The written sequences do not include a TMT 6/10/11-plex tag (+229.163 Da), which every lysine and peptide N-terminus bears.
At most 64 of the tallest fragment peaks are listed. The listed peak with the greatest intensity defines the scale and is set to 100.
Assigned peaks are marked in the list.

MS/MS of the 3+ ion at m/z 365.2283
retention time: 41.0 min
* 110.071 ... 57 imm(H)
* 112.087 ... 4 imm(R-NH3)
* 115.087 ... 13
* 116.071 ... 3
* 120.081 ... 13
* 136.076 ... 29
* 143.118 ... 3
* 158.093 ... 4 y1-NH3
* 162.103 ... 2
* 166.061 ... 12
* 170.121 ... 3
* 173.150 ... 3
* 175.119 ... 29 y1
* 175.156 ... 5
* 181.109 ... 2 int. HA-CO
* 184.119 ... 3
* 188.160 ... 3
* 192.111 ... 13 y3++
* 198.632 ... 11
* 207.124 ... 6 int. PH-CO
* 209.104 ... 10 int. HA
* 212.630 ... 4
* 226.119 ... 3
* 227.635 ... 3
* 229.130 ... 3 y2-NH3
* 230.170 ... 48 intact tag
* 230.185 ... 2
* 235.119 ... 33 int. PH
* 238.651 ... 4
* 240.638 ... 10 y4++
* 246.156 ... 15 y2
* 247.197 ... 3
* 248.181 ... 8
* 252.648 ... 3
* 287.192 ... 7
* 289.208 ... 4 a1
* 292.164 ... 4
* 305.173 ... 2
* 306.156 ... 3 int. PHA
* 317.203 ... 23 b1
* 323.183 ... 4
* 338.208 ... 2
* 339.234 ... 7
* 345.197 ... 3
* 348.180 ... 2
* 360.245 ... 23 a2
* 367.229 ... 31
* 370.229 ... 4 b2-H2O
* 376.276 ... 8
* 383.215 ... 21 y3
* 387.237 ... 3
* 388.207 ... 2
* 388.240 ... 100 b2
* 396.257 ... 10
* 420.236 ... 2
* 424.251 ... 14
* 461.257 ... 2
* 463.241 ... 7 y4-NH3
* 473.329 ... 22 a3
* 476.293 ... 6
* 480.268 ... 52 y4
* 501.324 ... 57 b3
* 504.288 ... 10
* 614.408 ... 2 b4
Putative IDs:
1. SALIPHAR - confident
Modifications: only the fixed ones
Chemical formula: C46[13C]4H85N14[15N]O12
Theoretical neutral mass: 1092.6607 Da
Mass error: +2.2 ppm
Matched intensity: 69%
Cleavages seen: 7 of 7
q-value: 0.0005
Source protein: Zinc finger protein 768 (ZNF768, Q9H5H4)
Position in protein: 414-421
Residues whose order the peaks leave open: none

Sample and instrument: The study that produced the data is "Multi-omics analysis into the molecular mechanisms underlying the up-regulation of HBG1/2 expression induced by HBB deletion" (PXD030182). The sample is from Homo sapiens. FASP trypsin digestion, 6-plex TMT labelling, HPLC peptide fractionation, TiO2 phosphopeptide enrichment; nano-LC (EASY-nLC 1000) C18 gradient with formic acid/acetonitrile, Orbitrap Exploris 480, DDA top-15 HCD. Experimental condition: strain: HUDEP2; material: cells; mixed conditions: wild type and HBB knockout. The protease here was trypsin. The peptide ions were fragmented by HCD.